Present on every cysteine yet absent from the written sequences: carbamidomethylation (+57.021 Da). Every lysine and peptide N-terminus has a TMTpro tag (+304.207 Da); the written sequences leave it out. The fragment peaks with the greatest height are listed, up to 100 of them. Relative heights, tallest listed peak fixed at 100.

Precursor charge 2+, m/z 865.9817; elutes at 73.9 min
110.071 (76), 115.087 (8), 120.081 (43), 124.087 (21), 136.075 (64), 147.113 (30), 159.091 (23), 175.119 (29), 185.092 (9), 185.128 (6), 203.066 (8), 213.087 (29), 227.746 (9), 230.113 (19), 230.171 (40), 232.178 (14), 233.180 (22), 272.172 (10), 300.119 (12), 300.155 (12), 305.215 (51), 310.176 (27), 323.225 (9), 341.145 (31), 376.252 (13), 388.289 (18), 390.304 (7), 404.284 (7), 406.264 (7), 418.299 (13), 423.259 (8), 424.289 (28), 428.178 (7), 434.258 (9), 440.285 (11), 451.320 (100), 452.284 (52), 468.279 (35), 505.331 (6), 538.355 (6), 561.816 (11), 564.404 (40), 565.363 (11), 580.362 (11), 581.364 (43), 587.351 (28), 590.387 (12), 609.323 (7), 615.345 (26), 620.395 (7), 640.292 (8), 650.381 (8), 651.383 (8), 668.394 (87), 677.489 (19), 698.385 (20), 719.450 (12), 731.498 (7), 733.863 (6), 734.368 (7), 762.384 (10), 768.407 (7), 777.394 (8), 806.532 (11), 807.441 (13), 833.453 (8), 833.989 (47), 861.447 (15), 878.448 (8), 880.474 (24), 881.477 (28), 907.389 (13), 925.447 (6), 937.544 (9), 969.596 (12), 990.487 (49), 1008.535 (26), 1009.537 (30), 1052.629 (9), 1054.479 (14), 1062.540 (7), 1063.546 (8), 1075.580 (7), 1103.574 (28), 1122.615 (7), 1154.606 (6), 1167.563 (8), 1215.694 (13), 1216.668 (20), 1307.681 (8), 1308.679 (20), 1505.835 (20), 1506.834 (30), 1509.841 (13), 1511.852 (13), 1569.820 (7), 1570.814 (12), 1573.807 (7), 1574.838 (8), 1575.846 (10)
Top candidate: FYM(+15.99)YEILK (uncertain); else FYM(+15.99)YELLK (uncertain)
Mass alone cannot separate the I and L versions.
Observed mass: 1729.949 Da
Annotation (top candidate):
- 120.081: imm F
- 136.075: imm Y
- 305.215: tag ion
- 424.289: a1
- 451.320: y1
- 452.284: b1
- 564.404: y2
- 587.351: a2
- 615.345: b2
- 677.489: y3
- 698.385: b3-CH4SO
- 762.384: b3
- 806.532: y4
- 833.989: prec-CH4SO^2+
- 861.447: b4-CH4SO
- 925.447: b4
- 969.596: y5
- 990.487: b5-CH4SO
- 1052.629: y6-CH4SO
- 1054.479: b5
- 1103.574: b6-CH4SO
- 1167.563: b6
- 1215.694: y7-CH4SO

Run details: Organism(s): Homo sapiens. The sample: material: cells. Enzyme used for proteolysis: trypsin. Acquired with HCD fragmentation.